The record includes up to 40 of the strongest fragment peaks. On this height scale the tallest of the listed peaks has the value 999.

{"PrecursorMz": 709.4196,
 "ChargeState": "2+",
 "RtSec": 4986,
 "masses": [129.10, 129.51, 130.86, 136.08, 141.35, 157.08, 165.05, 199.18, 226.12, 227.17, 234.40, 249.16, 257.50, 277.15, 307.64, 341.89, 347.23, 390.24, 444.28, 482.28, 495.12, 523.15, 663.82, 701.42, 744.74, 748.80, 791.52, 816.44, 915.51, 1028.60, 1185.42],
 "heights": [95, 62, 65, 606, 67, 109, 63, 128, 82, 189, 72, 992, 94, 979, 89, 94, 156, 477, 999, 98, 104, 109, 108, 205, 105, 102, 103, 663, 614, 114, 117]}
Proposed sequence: YLLLVDGSIPTVK 99%
Mods: none
Monoisotopic mass: 1416.8228 Da
Error: +1.3 ppm
Share of listed intensity explained: 79%
From protein: hydrogenase (acceptor) (THSYN_18890, A0A2K8UB39)
Organism: Candidatus Thiodictyon
Measured neutral mass: 1416.825 Da
Labelled peaks: 444.28 is y4; 249.16 is a2; 277.15 is b2; 816.44 is y8; 915.51 is y9; 136.08 is Imm-Y; 390.24 is b3; 701.42 is y7; 227.17 is internal LL; 347.23 is y3; 199.18 is internal LL-CO; 1028.60 is y10; 129.10 is y1-H2O

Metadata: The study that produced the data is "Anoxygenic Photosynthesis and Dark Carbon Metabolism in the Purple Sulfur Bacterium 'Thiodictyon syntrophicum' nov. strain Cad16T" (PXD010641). This one is from Candidatus Thiodictyon syntrophicum str. Cad16. Sample conditions: strain: Cad16T; genome: GCA_002813775.1; material: cells from in situ dialysis bag culture; medium: autotrophic Pfennig's medium II; setting: Lake Cadagno chemocline, in situ. Digestion: trypsin. Setup: Q Exactive, HCD.